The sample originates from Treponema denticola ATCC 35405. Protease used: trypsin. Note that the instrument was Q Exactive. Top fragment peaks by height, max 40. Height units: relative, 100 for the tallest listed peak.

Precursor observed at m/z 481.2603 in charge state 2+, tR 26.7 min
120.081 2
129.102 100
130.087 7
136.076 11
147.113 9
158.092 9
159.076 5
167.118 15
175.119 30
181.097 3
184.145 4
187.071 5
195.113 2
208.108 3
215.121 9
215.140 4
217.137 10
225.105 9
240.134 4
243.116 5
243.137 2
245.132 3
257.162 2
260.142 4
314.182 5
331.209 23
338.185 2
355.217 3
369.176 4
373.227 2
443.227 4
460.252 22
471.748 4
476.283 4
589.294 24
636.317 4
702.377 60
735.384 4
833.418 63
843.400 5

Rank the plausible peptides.
KMIEEGVR
P(correct): 99%
Next best: none in contention

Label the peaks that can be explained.
158.09 → y1-17
159.08 → internal-EG-28
175.12 → y1
187.07 → internal-EG
217.14 → internal-MI-28
243.12 → b2-17
245.13 → internal-MI
257.16 → y2-17
260.14 → b2
314.18 → y3-17
331.21 → y3
355.22 → b3-18
373.23 → b3
443.23 → y4-17
460.25 → y4
589.29 → y5
702.38 → y6
833.42 → y7

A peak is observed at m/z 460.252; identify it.
The signal at m/z 460.252 is annotated y4: the last 4 residues (EGVR), charge 1+.

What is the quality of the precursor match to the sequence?
The error is -0.2 ppm, given a calculated m/z of 481.2604.